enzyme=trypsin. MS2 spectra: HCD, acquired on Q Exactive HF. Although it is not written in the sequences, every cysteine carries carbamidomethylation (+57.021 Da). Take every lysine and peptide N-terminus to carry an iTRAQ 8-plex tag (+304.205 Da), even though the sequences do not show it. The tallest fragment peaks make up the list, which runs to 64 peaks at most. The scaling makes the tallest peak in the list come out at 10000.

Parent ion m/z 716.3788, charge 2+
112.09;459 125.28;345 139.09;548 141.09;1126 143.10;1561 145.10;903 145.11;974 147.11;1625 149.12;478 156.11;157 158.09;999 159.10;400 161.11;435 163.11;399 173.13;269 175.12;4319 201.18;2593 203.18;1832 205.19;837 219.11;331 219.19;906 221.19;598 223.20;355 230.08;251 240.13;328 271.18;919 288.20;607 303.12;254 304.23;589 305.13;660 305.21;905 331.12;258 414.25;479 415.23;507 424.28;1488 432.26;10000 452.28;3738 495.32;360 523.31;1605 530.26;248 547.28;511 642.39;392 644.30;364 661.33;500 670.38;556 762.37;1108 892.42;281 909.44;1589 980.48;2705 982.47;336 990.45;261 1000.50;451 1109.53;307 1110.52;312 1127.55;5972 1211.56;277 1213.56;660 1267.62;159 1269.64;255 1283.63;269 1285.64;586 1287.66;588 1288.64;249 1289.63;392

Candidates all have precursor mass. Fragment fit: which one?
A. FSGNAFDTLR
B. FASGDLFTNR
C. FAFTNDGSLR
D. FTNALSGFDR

Best fit: C
Per candidate, the matched b and y ions number 4 for A, 5 for B, 12 for C and 3 for D.

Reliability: 0.99
Peak annotations:
m/z 175.12: y1
m/z 288.20: y2
m/z 432.26: y4
m/z 547.28: y5
m/z 661.33: y6
m/z 762.37: y7
m/z 909.44: y8
m/z 980.48: y9
m/z 452.28: b1
m/z 523.31: b2
m/z 670.38: b3
m/z 1000.50: b6
m/z 158.09: y1-NH3
m/z 271.18: y2-NH3
m/z 414.25: y4-H2O
m/z 415.23: y4-NH3
m/z 530.26: y5-NH3
m/z 644.30: y6-NH3
m/z 892.42: y8-NH3
m/z 982.47: b6-H2O
m/z 1127.55: b8-NH3
m/z 424.28: a1
m/z 495.32: a2
m/z 642.39: a3
m/z 219.11: int. AF
m/z 230.08: int. ND
m/z 331.12: int. TND
m/z 112.09: imm. R-NH3